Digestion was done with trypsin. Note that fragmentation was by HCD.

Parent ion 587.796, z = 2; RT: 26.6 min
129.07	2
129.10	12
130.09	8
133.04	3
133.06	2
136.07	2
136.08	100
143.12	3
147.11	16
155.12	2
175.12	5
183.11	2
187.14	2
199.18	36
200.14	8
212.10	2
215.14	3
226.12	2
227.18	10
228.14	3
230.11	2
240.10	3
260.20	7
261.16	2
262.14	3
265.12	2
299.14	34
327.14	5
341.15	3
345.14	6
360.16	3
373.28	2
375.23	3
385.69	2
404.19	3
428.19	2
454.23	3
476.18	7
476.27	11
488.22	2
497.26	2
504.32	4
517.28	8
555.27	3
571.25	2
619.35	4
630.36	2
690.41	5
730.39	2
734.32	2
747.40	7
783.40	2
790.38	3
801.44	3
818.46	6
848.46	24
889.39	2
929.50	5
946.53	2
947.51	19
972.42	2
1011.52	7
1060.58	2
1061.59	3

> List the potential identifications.
YYTQDMIIK 99%

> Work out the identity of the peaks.
147.11 -> y1+, 260.20 -> y2+, 373.28 -> y3+, 504.32 -> y4+, 619.35 -> y5+, 747.40 -> y6+, 848.46 -> y7+, 1011.52 -> y8+, 327.14 -> b2+, 428.19 -> b3+, 129.10 -> y1-H2O+, 130.09 -> y1-NH3+, 730.39 -> y6-NH3+, 497.26 -> y8-H2O++, 299.14 -> a2+, 212.10 -> int TQ-H2O, 230.11 -> int TQ, 265.12 -> int YT, 345.14 -> int TQD, 360.16 -> int DMI, 476.18 -> int TQDM, 136.08 -> Imm-Y
Probably co-isolated: LIEQTITLDK, 2+, precursor 587.34. Ions: 227.18 -> b2+, 262.14 -> y2+, 375.23 -> y3+, 476.27 -> y4+, 690.41 -> y6+, 818.46 -> y7+, 947.51 -> y8+